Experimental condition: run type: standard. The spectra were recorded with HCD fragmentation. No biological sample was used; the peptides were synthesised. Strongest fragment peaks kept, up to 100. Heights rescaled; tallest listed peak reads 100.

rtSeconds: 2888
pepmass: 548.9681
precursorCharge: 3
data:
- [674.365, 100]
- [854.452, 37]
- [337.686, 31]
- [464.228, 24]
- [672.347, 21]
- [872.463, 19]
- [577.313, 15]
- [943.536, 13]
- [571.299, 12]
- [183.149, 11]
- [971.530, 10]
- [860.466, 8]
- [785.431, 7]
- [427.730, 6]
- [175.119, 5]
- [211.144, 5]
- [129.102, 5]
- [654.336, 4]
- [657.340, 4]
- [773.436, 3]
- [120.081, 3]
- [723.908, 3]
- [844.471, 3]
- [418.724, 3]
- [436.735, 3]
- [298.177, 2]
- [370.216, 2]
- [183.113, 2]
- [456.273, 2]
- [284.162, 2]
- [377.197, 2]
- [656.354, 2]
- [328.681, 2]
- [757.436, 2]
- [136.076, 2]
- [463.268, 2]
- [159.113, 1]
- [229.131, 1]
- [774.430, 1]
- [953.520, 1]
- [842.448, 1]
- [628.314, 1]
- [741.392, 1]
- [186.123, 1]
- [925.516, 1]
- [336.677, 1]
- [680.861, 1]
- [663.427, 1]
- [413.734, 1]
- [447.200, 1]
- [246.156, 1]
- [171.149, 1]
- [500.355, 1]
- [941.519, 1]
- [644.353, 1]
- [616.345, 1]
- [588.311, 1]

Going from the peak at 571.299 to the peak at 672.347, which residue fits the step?
A gap of 101.048 fits threonine (T), residue mass 101.048.

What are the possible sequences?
{"RWLDTLSVPLSMAR": "99%"}

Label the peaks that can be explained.
y1 at 175.119; y2 at 246.156; y3 at 377.197; y4 at 464.228; y5 at 577.313; y6 at 674.365; y6^2 at 337.686; y7 at 773.436; y8 at 860.466; b3 at 456.273; b4 at 571.299; b5 at 672.347; b5^2 at 336.677; b6 at 785.431; b7 at 872.463; b7^2 at 436.735; b8 at 971.530; y2-NH3 at 229.131; y4-NH3 at 447.200; y6-H2O at 656.354; y6-NH3 at 657.340; y6-H2O^2 at 328.681; y8-H2O at 842.448; b5-H2O at 654.336; b7-H2O at 854.452; b7-H2O^2 at 427.730; b8-H2O at 953.520; a5 at 644.353; a6 at 757.436; a7 at 844.471; a8 at 943.536; int(PL-CO) at 183.149; int(PL) at 211.144; int(SVP) at 284.162; int(PLS) at 298.177

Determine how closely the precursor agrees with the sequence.
Against the calculated m/z of 548.9679, the error is +0.4 ppm.

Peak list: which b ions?
b3, b4, b5, b6, b7 and b8.

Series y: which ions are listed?
y1, y2, y3, y4, y5, y6, y7 and y8.